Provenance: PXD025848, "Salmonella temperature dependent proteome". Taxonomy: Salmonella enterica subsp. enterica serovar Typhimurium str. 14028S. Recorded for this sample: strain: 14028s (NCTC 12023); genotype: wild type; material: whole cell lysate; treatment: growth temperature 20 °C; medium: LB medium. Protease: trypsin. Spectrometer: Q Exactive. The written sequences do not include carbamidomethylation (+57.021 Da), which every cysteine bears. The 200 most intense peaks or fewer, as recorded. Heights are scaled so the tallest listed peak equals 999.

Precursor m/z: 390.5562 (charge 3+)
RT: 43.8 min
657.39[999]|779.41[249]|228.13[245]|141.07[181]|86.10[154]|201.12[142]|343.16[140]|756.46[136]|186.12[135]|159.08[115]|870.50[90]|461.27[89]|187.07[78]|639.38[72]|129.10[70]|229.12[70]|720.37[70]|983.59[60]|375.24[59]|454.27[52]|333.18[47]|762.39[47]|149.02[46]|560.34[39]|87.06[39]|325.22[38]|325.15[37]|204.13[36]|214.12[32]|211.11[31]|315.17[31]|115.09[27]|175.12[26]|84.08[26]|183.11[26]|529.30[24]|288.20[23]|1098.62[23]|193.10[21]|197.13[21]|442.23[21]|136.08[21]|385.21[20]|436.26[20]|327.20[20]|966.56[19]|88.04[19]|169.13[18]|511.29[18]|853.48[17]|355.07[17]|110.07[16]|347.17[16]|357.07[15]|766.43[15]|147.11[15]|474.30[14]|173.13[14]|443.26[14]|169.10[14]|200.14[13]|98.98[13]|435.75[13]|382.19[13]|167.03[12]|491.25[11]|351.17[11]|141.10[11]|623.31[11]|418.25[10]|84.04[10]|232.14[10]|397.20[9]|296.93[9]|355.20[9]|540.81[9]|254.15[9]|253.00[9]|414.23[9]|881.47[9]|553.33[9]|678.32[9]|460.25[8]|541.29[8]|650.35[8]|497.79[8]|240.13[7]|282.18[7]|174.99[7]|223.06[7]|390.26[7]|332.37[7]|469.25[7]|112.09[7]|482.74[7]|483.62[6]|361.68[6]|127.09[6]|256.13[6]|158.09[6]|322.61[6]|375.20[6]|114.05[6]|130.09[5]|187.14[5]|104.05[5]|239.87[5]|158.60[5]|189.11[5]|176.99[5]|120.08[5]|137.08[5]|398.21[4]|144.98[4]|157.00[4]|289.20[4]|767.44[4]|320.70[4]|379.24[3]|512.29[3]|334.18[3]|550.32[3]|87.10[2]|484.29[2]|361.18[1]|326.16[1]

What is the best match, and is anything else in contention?
* ADLNVPVKEGK (very strong, 99%)

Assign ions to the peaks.
84.04 E-H2O immonium | 84.08 K-NH3 immonium | 86.10 L/I immonium | 87.06 N immonium | 87.10 L/I immonium isotope | 88.04 D immonium | 129.10 y1-H2O | 130.09 y1-NH3 | 147.11 y1 | 159.08 a2 | 169.13 int VP-CO | 186.12 y2-H2O | 187.07 b2 | 197.13 int VP | 200.14 int LN-CO | 201.12 int DL-CO | 204.13 y2 | 214.12 int NV | 228.13 int LN | 229.12 int DL | 315.17 y3-H2O | 325.22 int PVK | 327.20 int LNV | 333.18 y3 | 334.18 y3 isotope | 343.16 int DLN | 414.23 int VKEG | 435.75 y8++ | 442.23 int DLNV | 443.26 y4-H2O | 454.27 int PVKE | 461.27 y4 | 511.29 int PVKEG | 512.29 int PVKEG isotope | 540.81 y10-H2O++ | 541.29 y10-NH3++ | 560.34 y5 | 639.38 y6-H2O | 657.39 y6 | 756.46 y7 | 853.48 y8-NH3 | 870.50 y8 | 966.56 y9-NH3 | 983.59 y9 | 1098.62 y10